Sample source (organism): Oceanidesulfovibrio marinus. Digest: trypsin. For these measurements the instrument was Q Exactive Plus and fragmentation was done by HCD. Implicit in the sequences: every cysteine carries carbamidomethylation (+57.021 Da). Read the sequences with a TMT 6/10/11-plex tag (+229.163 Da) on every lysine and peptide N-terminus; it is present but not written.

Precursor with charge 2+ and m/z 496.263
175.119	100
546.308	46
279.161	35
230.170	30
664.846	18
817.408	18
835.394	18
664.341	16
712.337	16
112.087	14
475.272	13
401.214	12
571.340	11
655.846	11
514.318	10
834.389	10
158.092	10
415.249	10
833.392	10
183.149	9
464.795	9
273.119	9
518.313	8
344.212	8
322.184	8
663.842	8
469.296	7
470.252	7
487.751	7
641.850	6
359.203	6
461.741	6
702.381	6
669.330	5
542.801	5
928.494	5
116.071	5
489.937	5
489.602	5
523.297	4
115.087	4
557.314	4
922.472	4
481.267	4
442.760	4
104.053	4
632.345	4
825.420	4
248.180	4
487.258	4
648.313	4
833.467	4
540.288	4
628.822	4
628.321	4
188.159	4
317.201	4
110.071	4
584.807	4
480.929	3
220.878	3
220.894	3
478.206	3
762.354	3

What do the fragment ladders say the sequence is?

The precursor's neutral mass is 990.511 Da, given m/z 496.263 and charge 2+.

y ladder, starting at 19.018 for water plus a proton, read from the C-terminus:
y1 175.119: +156.101 = R
y 478.206: +303.087 = residues left unassigned
y 648.313: +170.107 = a mass that would fit A + V, or G + L/I
From the final y ion to the full peptide (MH+): 343.21 = N with the terminal +229.16

b ions read from the N-terminal end; the starting point is a proton (1.007):
b1 344.212: +343.205 = N with the terminal +229.16
b2 415.249: +71.037 = A
b3 514.318: +99.069 = V
b4 571.340: +57.022 = G
b5 702.381: +131.041 = M
b6 817.408: +115.027 = D
Remaining mass between the last b ion and MH+ - H2O: 156.10 = R

The peptide in the match is NAVGMDR, at 990.512 Da by calculation.

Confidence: high, 99%
Annotation:
104.05,imm(M)
112.09,imm(R-NH3)
158.09,y1-NH3+
175.12,y1+
230.17,whole tag
273.12,y2-NH3+
344.21,b1+
415.25,b2+
478.21,y4+
487.26,prec-H2O++
487.75,prec-NH3++
514.32,b3+
571.34,b4+
648.31,y6+
702.38,b5+
817.41,b6+